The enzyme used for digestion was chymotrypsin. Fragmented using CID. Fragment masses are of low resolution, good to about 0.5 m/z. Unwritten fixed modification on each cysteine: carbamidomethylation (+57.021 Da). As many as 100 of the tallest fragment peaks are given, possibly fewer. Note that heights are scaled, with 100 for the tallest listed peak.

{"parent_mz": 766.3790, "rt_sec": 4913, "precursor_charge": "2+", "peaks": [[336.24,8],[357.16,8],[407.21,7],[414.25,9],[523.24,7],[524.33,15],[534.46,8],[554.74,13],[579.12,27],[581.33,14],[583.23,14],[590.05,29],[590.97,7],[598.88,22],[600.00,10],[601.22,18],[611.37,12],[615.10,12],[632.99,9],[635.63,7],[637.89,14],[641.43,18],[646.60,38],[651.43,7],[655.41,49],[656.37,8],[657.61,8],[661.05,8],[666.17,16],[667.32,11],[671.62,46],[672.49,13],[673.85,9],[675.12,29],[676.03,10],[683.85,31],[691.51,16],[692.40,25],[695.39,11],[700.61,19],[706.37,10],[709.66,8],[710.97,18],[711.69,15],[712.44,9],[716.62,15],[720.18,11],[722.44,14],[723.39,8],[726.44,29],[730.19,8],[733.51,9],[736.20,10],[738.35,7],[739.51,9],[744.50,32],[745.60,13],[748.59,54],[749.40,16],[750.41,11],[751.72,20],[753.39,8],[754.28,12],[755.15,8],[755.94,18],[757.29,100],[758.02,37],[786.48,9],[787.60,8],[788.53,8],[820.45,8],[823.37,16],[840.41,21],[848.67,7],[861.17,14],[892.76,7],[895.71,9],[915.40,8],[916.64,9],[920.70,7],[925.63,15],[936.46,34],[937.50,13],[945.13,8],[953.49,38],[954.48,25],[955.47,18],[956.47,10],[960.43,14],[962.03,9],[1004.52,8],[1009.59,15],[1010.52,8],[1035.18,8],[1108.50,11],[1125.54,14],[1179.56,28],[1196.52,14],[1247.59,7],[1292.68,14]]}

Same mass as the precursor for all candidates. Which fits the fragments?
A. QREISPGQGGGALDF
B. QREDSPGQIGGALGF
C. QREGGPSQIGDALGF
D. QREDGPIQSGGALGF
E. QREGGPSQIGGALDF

C, namely QREGGPSQIGDALGF. Count the b and y ions that match: 8 for A, 11 for B, 18 for C, 11 for D and 13 for E.

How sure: 99%
Peak annotations: 336.24: y3 | 407.21: y4 | 414.25: b3 | 579.12: y6 | 655.41: b13 2+ | 683.85: b14 2+ | 692.40: y7 | 695.39: b7-NH3 | 712.44: b7 | 757.29: precursor-H2O 2+ | 820.45: y8 | 823.37: b8-NH3 | 840.41: b8 | 936.46: b9-NH3 | 937.50: b9-NH3 M+1 | 953.49: b9 | 954.48: b9 M+1 | 1004.52: y10 | 1108.50: b11-NH3 | 1125.54: b11 | 1179.56: b12-NH3 | 1196.52: b12 | 1247.59: y13 | 1292.68: b13-NH3